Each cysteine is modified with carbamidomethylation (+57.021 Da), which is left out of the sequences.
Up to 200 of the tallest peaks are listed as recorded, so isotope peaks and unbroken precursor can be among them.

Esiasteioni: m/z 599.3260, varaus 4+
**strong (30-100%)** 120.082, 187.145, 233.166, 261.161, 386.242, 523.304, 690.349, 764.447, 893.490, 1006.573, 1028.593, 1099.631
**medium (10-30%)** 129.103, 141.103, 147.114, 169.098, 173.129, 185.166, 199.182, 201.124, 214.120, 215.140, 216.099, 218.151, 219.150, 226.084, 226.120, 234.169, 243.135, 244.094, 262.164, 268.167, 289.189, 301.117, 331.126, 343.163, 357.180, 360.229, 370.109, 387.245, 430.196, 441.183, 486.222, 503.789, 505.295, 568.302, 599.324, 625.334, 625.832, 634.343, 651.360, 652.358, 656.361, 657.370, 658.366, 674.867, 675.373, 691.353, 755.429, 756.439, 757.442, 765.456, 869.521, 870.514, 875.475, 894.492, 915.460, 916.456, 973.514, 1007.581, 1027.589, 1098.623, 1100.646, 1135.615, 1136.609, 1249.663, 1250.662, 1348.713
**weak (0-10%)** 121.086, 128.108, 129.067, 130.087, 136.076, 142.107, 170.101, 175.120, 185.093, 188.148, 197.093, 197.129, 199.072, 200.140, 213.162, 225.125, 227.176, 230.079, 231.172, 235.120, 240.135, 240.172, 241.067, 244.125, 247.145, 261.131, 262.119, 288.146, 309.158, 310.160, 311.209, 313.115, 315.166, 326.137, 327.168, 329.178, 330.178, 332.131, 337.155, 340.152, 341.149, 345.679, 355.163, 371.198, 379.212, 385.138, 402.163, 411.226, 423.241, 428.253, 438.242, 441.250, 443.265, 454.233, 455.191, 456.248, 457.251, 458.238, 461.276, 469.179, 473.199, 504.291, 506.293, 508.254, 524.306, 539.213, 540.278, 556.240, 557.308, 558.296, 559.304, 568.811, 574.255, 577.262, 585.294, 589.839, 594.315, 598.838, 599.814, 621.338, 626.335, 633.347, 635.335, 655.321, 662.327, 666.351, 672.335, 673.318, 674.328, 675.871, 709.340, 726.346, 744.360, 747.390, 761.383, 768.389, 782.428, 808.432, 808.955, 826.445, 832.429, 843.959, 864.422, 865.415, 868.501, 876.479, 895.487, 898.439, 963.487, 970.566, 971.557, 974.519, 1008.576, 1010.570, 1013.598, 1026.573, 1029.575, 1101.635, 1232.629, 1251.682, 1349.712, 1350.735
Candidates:
1) LFVTNDAATIVNELEIQHPAAK: 99%
Elemental formula: C107H172N28O34
Calculated monoisotopic mass: 2393.2591 Da
Error: +6.6 ppm
Intensity explained: 68%
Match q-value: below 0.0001
Organism: Arabidopsis thaliana
Stretches of unproven order: L1-F2, N5-D6, T9-I10
Assignments: 386.242: y4, 233.166: a2, 120.082: Imm-F, 261.161: b2, 893.490: y8, 764.447: y7, 187.145: int TI-CO, 1006.573: y9, 523.304: y5, 690.349: b6, 215.140: int TI, 244.094: int NE, 651.360: y6, 894.492: y8+i, 1249.663: y11, 169.098: int PA, 674.867: y12(2+), 343.163: int VNE, 625.334: y11(2+), 1007.581: y9+i, 1250.662: y11+i, 331.126: int TND, 387.245: y4+i, 141.103: int PA-CO, 216.099: int TN, 214.120: int VN, 1135.615: y10, 765.456: y7+i, 218.151: y2, 634.343: y6-NH3, 1348.713: y12, 357.180: int NEL, 625.832: y11(2+)+i, 675.373: y12(2+)+i, 201.124: y2-NH3, 915.460: b9-H2O, 185.166: int IV-CO, 234.169: a2+i, 430.196: int VTND, 219.150: int FV-CO, 599.324: p(4+), 652.358: y6+i, 147.114: y1, 360.229: b3, 691.353: b6+i, 289.189: y3, 226.084: int NE-H2O, 486.222: int NELE, 875.475: y8-H2O, 243.135: int EL, 1136.609: y10+i, 503.789: y9(2+), 262.164: b2+i, 129.103: y1-H2O, 301.117: int NDA, 916.456: b9-H2O+i, 559.304: y10-H2O(2+), 524.306: y5+i, 761.383: b7, 213.162: int IV, 673.318: b6-NH3, 1349.712: y12+i, 832.429: b8, 130.087: y1-NH3, 197.129: int TI-H2O, 402.163: int TNDA, 626.335: y11(2+)+2i, 240.135: int PAA, 230.079: int ND, 1008.576: y9+2i, 142.107: int PA-CO+i, 170.101: int PA+i, 428.253: int TIVN, 744.360: b7-NH3, 438.242: y8-H2O(2+), 508.254: int EIQH, 1232.629: y11-NH3, 379.212: y10(3+), 200.140: y2-H2O, 461.276: b4, 235.120: int HP, 121.086: Imm-F+i, 443.265: b4-H2O, 675.871: y12(2+)+2i, 456.248: int IVNE, 876.479: y8-H2O+i, 504.291: y9(2+)+i, 188.148: int TI-CO+i, 247.145: int FV, 558.296: b5-NH3, 315.166: int VTN, 672.335: b6-H2O, 666.351: y12-NH3(2+), 225.125: int EL-H2O, 843.959: y16-H2O(2+), 557.308: b5-H2O, 313.115: int TND-H2O, 332.131: int TND+i

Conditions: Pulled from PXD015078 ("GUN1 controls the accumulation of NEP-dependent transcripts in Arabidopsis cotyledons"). The sample was prepared from Arabidopsis thaliana. Sample conditions: strain: Col-0; genotype: wild type; material: seedlings (cotyledons); treatment: lincomycin; time: 6 days after sowing; extract: soluble protein fraction. Digestion was done with trypsin. Spectra were acquired on Q Exactive.